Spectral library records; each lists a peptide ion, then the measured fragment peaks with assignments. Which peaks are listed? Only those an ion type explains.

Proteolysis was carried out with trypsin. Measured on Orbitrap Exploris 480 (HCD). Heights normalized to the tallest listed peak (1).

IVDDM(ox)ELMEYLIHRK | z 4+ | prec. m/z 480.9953
129.102 ... 0.17 y1-H2O
136.076 ... 0.41 Y immonium
147.113 ... 0.13 y1
185.165 ... 0.63 a2
213.160 ... 0.24 b2
233.096 ... 0.29 internal-ME-CO
261.091 ... 0.45 internal-ME
265.119 ... 0.14 internal-EY-CO
277.086 ... 0.17 internal-M(ox)E
293.114 ... 0.12 internal-EY
303.214 ... 0.25 y2
330.130 ... 0.12 internal-VDD
333.724 ... 0.15 y5 2+
378.097 ... 0.29 internal-DDM(ox)
415.256 ... 0.47 y6 2+
424.154 ... 0.31 internal-MEY
440.273 ... 0.97 y3
443.214 ... 0.33 b4
470.771 ... 0.26 y7-H2O 2+
507.139 ... 0.24 internal-DDM(ox)E
545.297 ... 1.00 y8 2+
553.357 ... 0.97 y4
590.249 ... 0.16 b5
601.838 ... 0.26 y9 2+
666.440 ... 0.59 y5
719.293 ... 0.30 b6
829.504 ... 0.65 y6
958.547 ... 0.41 y7
1089.591 ... 0.18 y8
Confidence: 99%

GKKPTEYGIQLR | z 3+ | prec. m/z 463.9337
136.075 ... 0.60 Y immonium
143.118 ... 0.12 internal-GI-CO
158.092 ... 0.07 y1-NH3
169.097 ... 0.04 b2-NH3
171.113 ... 0.07 internal-GI
175.119 ... 0.22 y1
186.124 ... 0.12 b2
199.108 ... 0.04 internal-PT
271.177 ... 0.04 y2-NH3
288.203 ... 0.13 y2
299.172 ... 0.05 internal-GIQ
328.150 ... 0.07 internal-PTE
398.250 ... 0.04 y3-H2O
399.235 ... 0.10 y3-NH3
416.261 ... 0.56 y3
529.346 ... 0.24 y4
569.341 ... 0.05 y5-NH3
586.366 ... 1.00 y5
602.838 ... 0.05 y10 2+
623.352 ... 0.05 b6-H2O
641.361 ... 0.10 b6
749.430 ... 0.37 y6
861.448 ... 0.10 b8
878.472 ... 0.06 y7
979.520 ... 0.05 y8
1076.573 ... 0.05 y9
Confidence: 98%

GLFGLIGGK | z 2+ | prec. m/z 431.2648
120.081 ... 1.00 F immonium
129.102 ... 0.08 y1-H2O
130.086 ... 0.03 y1-NH3
143.118 ... 0.98 a2
147.113 ... 0.07 y1
171.113 ... 0.18 b2
177.102 ... 0.03 internal-FG-CO
186.123 ... 0.03 y2-H2O
204.134 ... 0.12 y2
205.097 ... 0.08 internal-FG
228.134 ... 0.01 internal-IGG
243.146 ... 0.02 y3-H2O
261.156 ... 0.47 y3
284.197 ... 0.02 internal-GLI
318.181 ... 0.17 b3
341.219 ... 0.02 internal-GLIG
346.210 ... 0.04 y7 2+
347.207 ... 0.02 a4
374.240 ... 0.29 y4
375.202 ... 0.03 b4
487.324 ... 0.13 y5
544.344 ... 0.56 y6
691.413 ... 0.46 y7
Confidence: 99%

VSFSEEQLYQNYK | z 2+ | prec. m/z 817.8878
120.081 ... 1.00 F immonium
129.102 ... 0.07 y1-H2O
130.086 ... 0.06 y1-NH3
136.076 ... 0.08 Y immonium
147.113 ... 0.12 y1
159.113 ... 0.16 a2
187.108 ... 0.22 b2
207.113 ... 0.23 internal-SF-CO
217.082 ... 0.10 internal-SE
217.097 ... 0.07 internal-SF-H2O
235.108 ... 0.18 internal-SF
258.109 ... 0.07 internal-EQ
292.130 ... 0.09 internal-YQ
304.129 ... 0.08 internal-SFS-H2O
310.176 ... 0.16 y2
316.166 ... 0.16 b3-H2O
322.140 ... 0.05 internal-SFS
406.172 ... 0.09 internal-YQN
407.194 ... 0.07 y3-NH3
424.219 ... 0.30 y3
474.183 ... 0.06 internal-SEEQ
534.266 ... 0.12 y8-H2O 2+
535.250 ... 0.21 y4-NH3
552.278 ... 0.27 y4
698.313 ... 0.06 y5-NH3
715.340 ... 0.57 y5
828.424 ... 0.31 y6
939.458 ... 0.15 y7-NH3
956.483 ... 0.19 y7
1067.515 ... 0.06 y8-H2O
1085.525 ... 0.29 y8
1214.568 ... 0.15 y9
1284.579 ... 0.08 y10-NH3
1301.599 ... 0.29 y10
1448.668 ... 0.06 y11
Confidence: 99%

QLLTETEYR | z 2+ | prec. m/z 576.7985
136.076 ... 0.56 Y immonium
175.119 ... 0.60 y1
214.155 ... 0.45 a2
224.140 ... 0.28 b2-H2O
242.150 ... 0.16 b2
338.183 ... 0.33 y2
567.793 ... 0.32 precursor-H2O 2+
568.270 ... 0.41 y4
697.315 ... 0.44 y5
798.361 ... 0.98 y6
911.446 ... 1.00 y7
Confidence: 99%